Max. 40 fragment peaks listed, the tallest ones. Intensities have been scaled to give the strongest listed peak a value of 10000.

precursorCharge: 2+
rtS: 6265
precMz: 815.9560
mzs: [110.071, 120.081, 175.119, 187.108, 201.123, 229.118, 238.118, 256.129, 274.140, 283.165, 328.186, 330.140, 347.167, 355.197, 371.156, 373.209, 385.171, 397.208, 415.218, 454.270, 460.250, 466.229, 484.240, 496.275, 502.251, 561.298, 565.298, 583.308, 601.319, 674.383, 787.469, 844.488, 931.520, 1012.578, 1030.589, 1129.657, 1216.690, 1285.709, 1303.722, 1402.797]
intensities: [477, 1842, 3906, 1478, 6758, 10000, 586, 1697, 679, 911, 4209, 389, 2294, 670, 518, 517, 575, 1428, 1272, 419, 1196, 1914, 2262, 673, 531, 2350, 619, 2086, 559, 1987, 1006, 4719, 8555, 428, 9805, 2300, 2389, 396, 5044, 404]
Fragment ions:
m/z 175.119: y1
m/z 187.108: internal VS
m/z 201.123: a2
m/z 229.118: b2
m/z 256.129: internal VSS-H2O
m/z 274.140: internal VSS
m/z 328.186: b3
m/z 330.140: y3-NH3
m/z 347.167: y3
m/z 373.209: internal VSSV
m/z 397.208: b4-H2O
m/z 415.218: b4
m/z 460.250: y4
m/z 484.240: b5-H2O
m/z 502.251: b5
m/z 561.298: y5
m/z 583.308: b6-H2O
m/z 601.319: b6
m/z 674.383: y6
m/z 787.469: y7
m/z 844.488: y8
m/z 931.520: y9
m/z 1012.578: y10-H2O
m/z 1030.589: y10
m/z 1129.657: y11
m/z 1216.690: y12
m/z 1285.709: y13-H2O
m/z 1303.722: y13
m/z 1402.797: y14
Call: DLVSSVVSGLLTIGDR, probability 0.99
PTMs: none
Elemental formula: C70H123N19O25
Share of listed intensity explained: 90%
Residues whose order the peaks leave open: D1-L2, G14-D15

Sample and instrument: organism=Drosophila melanogaster. Proteins were subjected to digestion with trypsin. Spectra from Q Exactive, fragmentation method HCD.